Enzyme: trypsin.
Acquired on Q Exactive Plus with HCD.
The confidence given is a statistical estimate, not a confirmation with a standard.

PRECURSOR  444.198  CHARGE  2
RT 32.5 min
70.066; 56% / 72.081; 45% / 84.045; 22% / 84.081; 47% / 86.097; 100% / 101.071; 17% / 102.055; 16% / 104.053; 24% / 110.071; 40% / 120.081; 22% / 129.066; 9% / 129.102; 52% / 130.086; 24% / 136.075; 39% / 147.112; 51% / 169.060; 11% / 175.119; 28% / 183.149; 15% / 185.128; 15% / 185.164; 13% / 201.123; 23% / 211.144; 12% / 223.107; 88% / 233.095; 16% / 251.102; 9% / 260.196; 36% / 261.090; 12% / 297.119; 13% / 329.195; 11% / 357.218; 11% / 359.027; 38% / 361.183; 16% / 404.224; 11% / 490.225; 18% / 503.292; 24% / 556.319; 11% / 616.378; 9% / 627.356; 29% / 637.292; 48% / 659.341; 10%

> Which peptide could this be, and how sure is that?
{"SYFEGER": "95%"}

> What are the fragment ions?
223.107 a(2)+, 637.292 y(5)+, 136.075 immonium Y, 175.119 y(1)+, 84.045 immonium E-H2O, 120.081 immonium F, 490.225 y(4)+, 102.055 immonium E, 361.183 y(3)+, 251.102 b(2)+

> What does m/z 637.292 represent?
The peak at m/z 637.292 is assigned to y(5)+, which represents the last 5 residues (FEGER), charge 1+.

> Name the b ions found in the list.
b2.

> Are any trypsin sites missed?
No.

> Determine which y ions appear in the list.
y1, y3, y4 and y5.